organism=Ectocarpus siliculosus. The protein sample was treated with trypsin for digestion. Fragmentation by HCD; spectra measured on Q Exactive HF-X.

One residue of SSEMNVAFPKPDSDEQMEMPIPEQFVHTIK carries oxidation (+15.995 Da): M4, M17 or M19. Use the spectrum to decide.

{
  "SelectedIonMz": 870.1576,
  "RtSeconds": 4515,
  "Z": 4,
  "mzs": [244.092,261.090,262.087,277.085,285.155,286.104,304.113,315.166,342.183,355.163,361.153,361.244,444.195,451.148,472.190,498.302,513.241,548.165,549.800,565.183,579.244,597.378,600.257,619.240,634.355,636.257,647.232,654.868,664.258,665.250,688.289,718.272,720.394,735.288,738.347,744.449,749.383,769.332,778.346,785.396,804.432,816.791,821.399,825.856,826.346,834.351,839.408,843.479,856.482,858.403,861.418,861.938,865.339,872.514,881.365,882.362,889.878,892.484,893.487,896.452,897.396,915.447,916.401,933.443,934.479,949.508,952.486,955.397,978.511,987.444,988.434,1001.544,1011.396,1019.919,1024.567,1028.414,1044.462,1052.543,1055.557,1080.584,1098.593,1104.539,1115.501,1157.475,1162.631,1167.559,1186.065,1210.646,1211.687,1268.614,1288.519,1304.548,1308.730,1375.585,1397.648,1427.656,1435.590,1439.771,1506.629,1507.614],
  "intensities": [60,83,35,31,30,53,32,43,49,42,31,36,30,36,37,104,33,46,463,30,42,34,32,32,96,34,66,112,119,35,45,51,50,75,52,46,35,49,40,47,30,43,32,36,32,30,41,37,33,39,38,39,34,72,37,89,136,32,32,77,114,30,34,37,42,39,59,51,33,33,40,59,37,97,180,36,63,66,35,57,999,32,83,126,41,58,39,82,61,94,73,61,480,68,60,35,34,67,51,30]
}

Compatible with b6 at 664.258, b8 at 882.362 and b16^2 at 889.878: M4. Not compatible: M17. For b6 at 664.258, b16^2 at 889.878 and b18^2 at 1019.919, M4 gives a match and placement on M19 gives none. The modification is on M4: SSEM[Oxidation]NVAFPKPDSDEQMEMPIPEQFVHTIK.

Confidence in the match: 99%
Peak assignments:
261.09  int ME
262.09  int M[Oxidation]N
277.09  int EM[Oxidation]
285.16  int NVA
286.10  b3-H2O
304.11  b3
342.18  int MPI
355.16  int PEQ
361.15  int M[Oxidation]NV
361.24  y3
451.15  b4
498.30  y4
548.17  b5-NH3
549.80  y9^2
565.18  b5
597.38  y5
600.26  b6-CH4SO
647.23  b6-NH3
654.87  y11^2
664.26  b6
718.27  b7-NH3
720.39  y12^2
735.29  b7
744.45  y6
825.86  b15^2
865.34  b8-NH3
881.37  b16-NH3^2
882.36  b8
889.88  b16^2
955.40  b17^2
1001.54  y8
1011.40  b18-NH3^2
1019.92  b18^2
1080.58  y9-H2O
1098.59  y9
1211.69  y10
1308.73  y11
1439.77  y12